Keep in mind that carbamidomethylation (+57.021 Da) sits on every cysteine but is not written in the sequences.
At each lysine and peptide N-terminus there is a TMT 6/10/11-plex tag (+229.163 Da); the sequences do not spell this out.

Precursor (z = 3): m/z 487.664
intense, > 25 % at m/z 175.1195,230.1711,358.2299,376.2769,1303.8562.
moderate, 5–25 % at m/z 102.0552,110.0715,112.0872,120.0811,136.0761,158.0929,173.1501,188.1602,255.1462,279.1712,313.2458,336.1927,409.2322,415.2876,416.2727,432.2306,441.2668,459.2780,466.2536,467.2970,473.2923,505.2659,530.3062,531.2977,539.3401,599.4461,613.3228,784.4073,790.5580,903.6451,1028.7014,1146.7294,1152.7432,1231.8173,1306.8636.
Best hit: TQVLGKK [fairly high, 90%]
Modified residues: only the fixed ones
Formula: C58[13C]12H124N13[15N]3O16
Theoretical neutral mass: 1459.9695 Da
Explained intensity: 27%
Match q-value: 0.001
Protein's organism: Homo sapiens
Order not shown by the fragments: T1-Q2, G5-K6
Marked peaks:
- 230.1711: cleaved tag
- 376.2769: y1
- 790.5580: y3
- 459.2780: b2
- 441.2668: b2-H2O
- 903.6451: y4

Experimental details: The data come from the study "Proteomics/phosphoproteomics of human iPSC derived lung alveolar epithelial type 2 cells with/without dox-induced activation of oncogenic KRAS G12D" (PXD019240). The sample material stems from Homo sapiens. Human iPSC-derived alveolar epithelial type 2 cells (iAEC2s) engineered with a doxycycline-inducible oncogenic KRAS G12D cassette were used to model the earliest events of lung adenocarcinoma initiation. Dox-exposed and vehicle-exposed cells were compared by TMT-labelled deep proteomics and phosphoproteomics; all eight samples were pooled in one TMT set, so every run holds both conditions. Sample conditions: strain: iPSC line with NKX2-1 GFP and SFTPC tdTomato reporters; material: iPSC-derived alveolar epithelial type 2 cells; genotype: doxycycline-inducible KRAS G12D in AAVS1; extract: whole proteome; tmt mix: doxycycline vs vehicle. Proteolysis was carried out with trypsin. Spectra were acquired on Q Exactive HF-X. The peak lists were processed by MaxQuant, which moves fragments of known charge to their 1+ m/z.